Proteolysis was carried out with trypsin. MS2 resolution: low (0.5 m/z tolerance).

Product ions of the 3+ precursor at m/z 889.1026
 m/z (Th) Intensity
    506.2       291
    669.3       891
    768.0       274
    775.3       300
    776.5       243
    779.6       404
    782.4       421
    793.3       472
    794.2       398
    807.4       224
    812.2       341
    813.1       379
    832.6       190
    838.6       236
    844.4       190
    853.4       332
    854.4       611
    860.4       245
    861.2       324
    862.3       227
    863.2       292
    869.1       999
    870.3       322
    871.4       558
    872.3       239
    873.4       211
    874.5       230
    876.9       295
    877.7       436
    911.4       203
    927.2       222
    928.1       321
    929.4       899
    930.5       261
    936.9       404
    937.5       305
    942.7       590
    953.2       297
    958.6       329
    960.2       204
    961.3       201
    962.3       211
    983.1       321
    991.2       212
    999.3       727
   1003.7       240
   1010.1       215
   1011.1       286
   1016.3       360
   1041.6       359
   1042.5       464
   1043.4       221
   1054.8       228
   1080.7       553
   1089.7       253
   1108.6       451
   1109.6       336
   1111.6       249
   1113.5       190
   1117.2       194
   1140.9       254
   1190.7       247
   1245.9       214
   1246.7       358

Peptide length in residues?
21 amino acid residues.

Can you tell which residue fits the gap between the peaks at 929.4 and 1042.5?
The residue mass of leucine or isoleucine (L/I) is 113.1, which matches the gap of 113.1.

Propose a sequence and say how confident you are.
1. WSWWFPAFPFSIAIFIYDESR: 0.99

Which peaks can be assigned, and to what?
869.1 b14++, 929.4 y7+, 669.3 y5+, 999.3 b16++, 942.7 b15++, 1080.7 b17++, 793.3 b5+, 1042.5 y8+, 1108.6 b8+, 782.4 y6+, 779.6 y13++, 936.9 y16++, 1109.6 b8+ iso1, 853.4 y14++, 775.3 b5-H2O+, 506.2 y4+, 768.0 b12-H2O++, 930.5 y7+ iso1, 1043.4 y8+ iso1, 911.4 y7-H2O+, 1113.5 y9+

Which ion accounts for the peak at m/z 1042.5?
The annotation at m/z 1042.5 is y8+, which stands for the last 8 residues (IFIYDESR), charge 1+.